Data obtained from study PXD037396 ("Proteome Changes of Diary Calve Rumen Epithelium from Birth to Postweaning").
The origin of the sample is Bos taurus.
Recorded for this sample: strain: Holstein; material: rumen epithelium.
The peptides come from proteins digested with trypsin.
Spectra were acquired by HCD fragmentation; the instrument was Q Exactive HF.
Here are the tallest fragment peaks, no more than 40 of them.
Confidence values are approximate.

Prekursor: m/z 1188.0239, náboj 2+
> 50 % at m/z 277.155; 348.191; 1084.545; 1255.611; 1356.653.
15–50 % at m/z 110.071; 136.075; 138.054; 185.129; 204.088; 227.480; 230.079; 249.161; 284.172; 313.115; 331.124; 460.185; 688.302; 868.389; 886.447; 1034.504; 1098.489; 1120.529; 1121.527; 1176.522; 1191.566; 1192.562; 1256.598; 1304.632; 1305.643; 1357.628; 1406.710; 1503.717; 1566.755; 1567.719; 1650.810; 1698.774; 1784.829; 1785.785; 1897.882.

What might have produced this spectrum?
DNTFSC(cam)FFTGNPTSC(cam)LELHK
Conf.: 0.99

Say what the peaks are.
y(9) at 1084.545, y(12) at 1356.653, y(11) at 1255.611, y(13) at 1503.717, b(3) at 331.124, y(19)-H2O^2 at 1121.527, b(3)-H2O at 313.115, y(2) at 284.172, y(14) at 1650.810, imm(H) at 110.071, y(16) at 1897.882, b(4)-H2O at 460.185, y(7) at 886.447, b(2) at 230.079, PTSC(cam)LE internal at 688.302

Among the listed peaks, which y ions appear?
y2, y7, y9, y11, y12, y13, y14 and y16.